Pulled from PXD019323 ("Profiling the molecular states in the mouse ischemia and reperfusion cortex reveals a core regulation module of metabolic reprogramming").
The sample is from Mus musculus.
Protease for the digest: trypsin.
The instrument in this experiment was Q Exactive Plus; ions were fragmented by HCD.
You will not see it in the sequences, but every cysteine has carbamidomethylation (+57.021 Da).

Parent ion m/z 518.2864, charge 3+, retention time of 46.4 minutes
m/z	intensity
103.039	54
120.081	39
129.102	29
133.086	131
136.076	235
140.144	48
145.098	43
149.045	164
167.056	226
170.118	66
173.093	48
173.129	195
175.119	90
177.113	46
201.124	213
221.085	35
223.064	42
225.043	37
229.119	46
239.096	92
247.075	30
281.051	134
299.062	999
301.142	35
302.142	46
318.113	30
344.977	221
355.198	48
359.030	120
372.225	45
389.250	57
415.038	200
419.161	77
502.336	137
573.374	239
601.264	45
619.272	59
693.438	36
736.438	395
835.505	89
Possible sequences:
  TVTAMDVVYALK[+86.0368]R	90%
Elemental formula: C69H117N17O21S | Calculated monoisotopic mass: 1551.8331 Da | Matched intensity: 40% | Measured neutral mass: 1551.837 Da | Residues whose order the peaks leave open: T1-V2, T3-D6
Peak identities:
immonium Y: 136.076
a(2): 173.129
y(1): 175.119
b(2): 201.124
internal-AMD: 318.113
b(4)-H2O: 355.198
y(2)-NH3: 372.225
y(2): 389.250
internal-TAMD: 419.161
y(3): 502.336
y(4): 573.374
b(6)-H2O: 601.264
b(6): 619.272
y(5): 736.438
y(6): 835.505